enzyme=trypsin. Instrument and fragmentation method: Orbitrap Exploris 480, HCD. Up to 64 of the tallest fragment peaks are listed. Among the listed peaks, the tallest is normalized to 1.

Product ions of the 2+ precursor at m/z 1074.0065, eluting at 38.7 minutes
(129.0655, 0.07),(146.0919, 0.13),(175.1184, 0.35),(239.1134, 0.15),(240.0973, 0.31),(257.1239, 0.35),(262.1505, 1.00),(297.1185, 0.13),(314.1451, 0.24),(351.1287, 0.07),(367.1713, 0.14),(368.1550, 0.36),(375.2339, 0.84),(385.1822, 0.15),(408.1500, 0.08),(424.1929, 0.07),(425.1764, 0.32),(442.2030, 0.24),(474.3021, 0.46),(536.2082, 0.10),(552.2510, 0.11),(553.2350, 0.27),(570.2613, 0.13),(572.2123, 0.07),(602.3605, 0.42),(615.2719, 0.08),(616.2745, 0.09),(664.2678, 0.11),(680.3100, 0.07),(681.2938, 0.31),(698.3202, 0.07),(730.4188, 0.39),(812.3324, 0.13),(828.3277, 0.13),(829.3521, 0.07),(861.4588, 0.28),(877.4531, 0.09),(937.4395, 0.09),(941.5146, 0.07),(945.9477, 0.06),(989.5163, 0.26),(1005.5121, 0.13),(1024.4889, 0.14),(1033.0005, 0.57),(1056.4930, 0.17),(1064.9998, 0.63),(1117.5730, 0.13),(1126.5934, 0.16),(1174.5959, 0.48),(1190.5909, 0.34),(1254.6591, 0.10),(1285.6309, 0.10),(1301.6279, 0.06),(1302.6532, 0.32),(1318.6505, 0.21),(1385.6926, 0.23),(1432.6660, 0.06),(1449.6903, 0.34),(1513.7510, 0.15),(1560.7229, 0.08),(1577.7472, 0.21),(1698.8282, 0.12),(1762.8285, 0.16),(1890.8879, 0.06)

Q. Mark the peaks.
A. y1 (175.1184); y2 (262.1505); y3 (375.2339); y4 (474.3021); y5 (602.3605); y6 (730.4188); y7 (861.4588); y8 (989.5163); y9 (1117.5730); y10 (1174.5959); y11 (1302.6532); y12 (1449.6903); y13 (1577.7472); y15 (1762.8285); y16 (1890.8879); y16++ (945.9477); b2 (257.1239); b3 (385.1822); b4 (442.2030); b5 (570.2613); b6 (698.3202); y11-NH3 (1285.6309); y12-CH4SO (1385.6926); y12-NH3 (1432.6660); y13-CH4SO (1513.7510); y13-NH3 (1560.7229); y15-CH4SO (1698.8282); y16-NH3++ (937.4395); b2-H2O (239.1134); b2-NH3 (240.0973); b3-H2O (367.1713); b3-NH3 (368.1550); b4-H2O (424.1929); b4-NH3 (425.1764); b5-H2O (552.2510); b5-NH3 (553.2350); b6-H2O (680.3100); b6-NH3 (681.2938); b7-NH3 (828.3277); precursor-H2O++ (1064.9998); int(QQG) (314.1451)

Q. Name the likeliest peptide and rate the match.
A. QQQGQQM[+15.9949]QGQQMQQVISR [secure]

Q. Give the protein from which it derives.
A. Napin embryo-specific (P09893, Brassica napus), residues 137 to 154 (not unique: other genes encoding it, 3).

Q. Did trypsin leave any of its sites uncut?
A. Missed cleavages: none.

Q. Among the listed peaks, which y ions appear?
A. y1, y2, y3, y4, y5, y6, y7, y8, y9, y10, y11, y12, y13, y15 and y16.